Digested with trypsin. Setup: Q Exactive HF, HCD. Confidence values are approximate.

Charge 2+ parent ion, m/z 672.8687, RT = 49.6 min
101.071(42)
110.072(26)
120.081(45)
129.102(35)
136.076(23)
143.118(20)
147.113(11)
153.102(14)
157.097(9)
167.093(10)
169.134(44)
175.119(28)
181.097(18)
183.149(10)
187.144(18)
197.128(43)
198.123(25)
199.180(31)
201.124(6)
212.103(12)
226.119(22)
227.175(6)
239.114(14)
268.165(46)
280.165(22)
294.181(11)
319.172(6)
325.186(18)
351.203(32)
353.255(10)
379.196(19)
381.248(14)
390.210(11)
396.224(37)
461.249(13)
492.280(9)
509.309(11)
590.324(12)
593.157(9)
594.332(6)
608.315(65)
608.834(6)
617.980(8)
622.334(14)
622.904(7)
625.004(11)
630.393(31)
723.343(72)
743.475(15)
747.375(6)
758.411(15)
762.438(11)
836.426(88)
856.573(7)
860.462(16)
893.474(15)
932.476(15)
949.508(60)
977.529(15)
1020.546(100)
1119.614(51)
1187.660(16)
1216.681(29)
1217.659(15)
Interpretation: [+57.0215]-APVALLDFAASGR
How sure: 0.80
Observed mass: 1343.723 Da
Interpreted peaks: y1+ at 175.119, y3+ at 319.172, y4+ at 390.210, y5+ at 461.249, y6+ at 608.315, y7+ at 723.343, y8+ at 836.426, y9+ at 949.508, y10+ at 1020.546, y11+ at 1119.614, y12+ at 1216.681, y12++ at 608.834, b2+ at 226.119, b3+ at 325.186, b4+ at 396.224, b5+ at 509.309, y9-NH3+ at 932.476, a1+ at 101.071, a2+ at 198.123, int(PV-CO) at 169.134, int(PV) at 197.128, int(LL-CO) at 199.180, int(LL) at 227.175, int(PVA) at 268.165, int(PVAL) at 381.248, imm. F at 120.081